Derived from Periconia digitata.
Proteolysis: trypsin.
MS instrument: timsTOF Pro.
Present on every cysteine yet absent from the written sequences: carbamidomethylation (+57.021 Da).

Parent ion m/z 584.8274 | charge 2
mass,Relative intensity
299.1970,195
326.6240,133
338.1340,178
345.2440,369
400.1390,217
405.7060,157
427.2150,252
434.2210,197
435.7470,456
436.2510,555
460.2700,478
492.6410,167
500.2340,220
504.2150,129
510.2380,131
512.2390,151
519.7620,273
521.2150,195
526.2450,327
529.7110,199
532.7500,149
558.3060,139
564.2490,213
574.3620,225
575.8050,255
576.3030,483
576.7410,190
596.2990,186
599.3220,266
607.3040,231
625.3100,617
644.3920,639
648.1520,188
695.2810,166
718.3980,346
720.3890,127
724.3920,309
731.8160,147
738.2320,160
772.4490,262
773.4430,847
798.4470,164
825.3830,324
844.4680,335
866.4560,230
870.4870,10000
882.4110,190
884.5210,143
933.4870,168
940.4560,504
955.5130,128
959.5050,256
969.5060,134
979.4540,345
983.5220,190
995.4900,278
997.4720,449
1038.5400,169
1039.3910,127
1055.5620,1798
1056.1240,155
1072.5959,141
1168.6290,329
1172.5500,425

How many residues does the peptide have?
11 residues long.

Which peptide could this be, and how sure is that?
#1 IGQPEALDVVK	99%

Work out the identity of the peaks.
- y_3, 345.2440
- y_8++, 435.7470
- y_4, 460.2700
- internal-PEALD, 526.2450
- b_6, 596.2990
- internal-PEALDV, 625.3100
- y_6, 644.3920
- y_7, 773.4430
- y_8, 870.4870
- y_10-NH3, 1038.5400
- y_10, 1055.5620

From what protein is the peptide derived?
Replication protein A subunit (PDIGIT_LOCUS8248, A0A9W4UHV7), residues 113 to 123.

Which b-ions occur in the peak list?
b6.

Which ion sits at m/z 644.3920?
The ion y_6 gives the peak at m/z 644.3920; it corresponds to the last 6 residues (ALDVVK), charge 1+.

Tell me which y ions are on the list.
y3, y4, y6, y7, y8 and y10.